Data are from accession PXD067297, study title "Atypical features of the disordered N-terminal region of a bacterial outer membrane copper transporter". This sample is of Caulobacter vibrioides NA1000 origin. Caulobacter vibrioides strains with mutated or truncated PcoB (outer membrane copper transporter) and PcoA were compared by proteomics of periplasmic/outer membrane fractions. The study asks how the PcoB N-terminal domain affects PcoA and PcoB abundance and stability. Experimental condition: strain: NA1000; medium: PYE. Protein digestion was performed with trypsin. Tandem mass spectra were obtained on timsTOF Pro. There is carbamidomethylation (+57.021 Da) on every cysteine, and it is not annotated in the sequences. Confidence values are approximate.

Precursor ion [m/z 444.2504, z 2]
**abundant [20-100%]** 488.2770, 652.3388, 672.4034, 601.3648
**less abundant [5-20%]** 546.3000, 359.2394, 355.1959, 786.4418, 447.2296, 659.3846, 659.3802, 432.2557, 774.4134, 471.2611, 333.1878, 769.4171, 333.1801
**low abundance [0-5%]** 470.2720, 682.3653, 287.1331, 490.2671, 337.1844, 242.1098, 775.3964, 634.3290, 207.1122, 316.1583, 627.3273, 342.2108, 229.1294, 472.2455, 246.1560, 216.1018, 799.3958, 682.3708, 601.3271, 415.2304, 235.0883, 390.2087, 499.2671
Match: TNAIELAR, probability 0.99
Modifications: none
Molecular formula: C37H66N12O13
Precursor error: -1.1 ppm
Share of listed intensity explained: 52%
Cleavages seen: 6 of 7
From protein: DUF3253 domain-containing protein (CCNA_03897, A0A0H3ICZ1)
Protein positions: 45-52
Species: Caulobacter vibrioides
Order taken from the database: A7-R8
Fragment annotation: 216.1018 [b2]; 229.1294 [y2-NH3]; 246.1560 [y2]; 287.1331 [b3]; 342.2108 [y3-NH3]; 359.2394 [y3]; 470.2720 [y4-H2O]; 471.2611 [y4-NH3]; 488.2770 [y4]; 601.3648 [y5]; 672.4034 [y6]; 769.4171 [y7-NH3]; 786.4418 [y7]
Probably co-isolated: IDIVGNTR, 2+, precursor 444.25. Ions: 390.2087 [y3]; 447.2296 [y4]; 546.3000 [y5]; 659.3802 [y6]; 774.4134 [y7]